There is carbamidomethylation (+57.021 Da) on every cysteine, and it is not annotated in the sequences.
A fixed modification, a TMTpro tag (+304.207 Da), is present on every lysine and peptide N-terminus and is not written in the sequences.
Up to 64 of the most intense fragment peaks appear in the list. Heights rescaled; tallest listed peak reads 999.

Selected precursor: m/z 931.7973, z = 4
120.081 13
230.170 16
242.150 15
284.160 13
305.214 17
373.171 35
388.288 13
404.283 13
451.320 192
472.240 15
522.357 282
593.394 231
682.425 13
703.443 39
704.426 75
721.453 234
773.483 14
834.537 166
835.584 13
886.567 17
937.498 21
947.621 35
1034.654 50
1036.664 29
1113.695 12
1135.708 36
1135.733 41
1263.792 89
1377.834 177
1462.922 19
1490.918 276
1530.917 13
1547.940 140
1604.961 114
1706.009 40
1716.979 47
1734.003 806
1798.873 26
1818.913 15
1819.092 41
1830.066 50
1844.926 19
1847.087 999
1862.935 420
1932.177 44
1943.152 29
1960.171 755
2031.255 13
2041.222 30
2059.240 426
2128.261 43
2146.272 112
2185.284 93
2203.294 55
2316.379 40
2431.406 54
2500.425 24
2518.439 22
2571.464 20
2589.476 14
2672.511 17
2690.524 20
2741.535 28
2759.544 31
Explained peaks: y(1) +K = 451.320 | y(2) +A = 522.357 | y(3) +A = 593.394 | y(4) +Q = 721.453 | y(5) +I = 834.537 | y(6) +L = 947.621 | y(7) +S = 1034.654 | y(8) +T = 1135.708 | b(1) +V = 404.283 | b(4) +KAE = 1036.664 | b(5) +V = 1135.733 | b(6) +Q = 1263.792 | b(7) +N = 1377.834 | b(8) +L = 1490.918 | b(9) +G = 1547.940 | b(10) +G = 1604.961 | b(11) +E = 1734.003 | b(12) +L = 1847.087 | b(13) +I = 1960.171 | b(14) +V = 2059.240 | b(15) +S = 2146.272 | b(16) +G = 2203.294 | b(17) +L = 2316.379 | b(18) +D = 2431.406 | b(19) +S = 2518.439 | b(20) +A = 2589.476 | b(21) +T = 2690.524 | y(4)-H2O = 703.443 | y(4)-NH3 = 704.426 | b(9)-NH3 = 1530.917 | b(11)-NH3 = 1716.979 | b(12)-NH3 = 1830.066 | b(13)-NH3 = 1943.152 | b(14)-H2O = 2041.222 | b(15)-H2O = 2128.261 | b(16)-H2O = 2185.284 | b(19)-H2O = 2500.425 | b(20)-H2O = 2571.464 | b(21)-H2O = 2672.511 | b(22)-H2O = 2759.544 | a(8) = 1462.922 | a(11) = 1706.009 | a(12) = 1819.092 | a(13) = 1932.177 | a(14) = 2031.255 | internal-IQ = 242.150 | internal-SGLD = 373.171 | cleaved tag = 305.214
Putative peptide: VKAEVQNLGGELIVSGLDSATSLIQAAK
P(correct): 99%
Theoretical neutral mass: 3723.1604 Da
Mass error: -0.1 ppm
Explained intensity: 90%
Species: Rattus norvegicus
Measured neutral mass: 3723.160 Da

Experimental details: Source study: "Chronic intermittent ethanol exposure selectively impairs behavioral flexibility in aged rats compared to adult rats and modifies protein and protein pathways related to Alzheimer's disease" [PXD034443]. Sample from Rattus norvegicus. Experimental condition: material: hippocampus; time: aged (70 weeks old at start); tmt mix: ethanol gavage and water gavage rats; fraction: 15. Protease for the digest: trypsin. Instrument for these spectra: Q Exactive HF.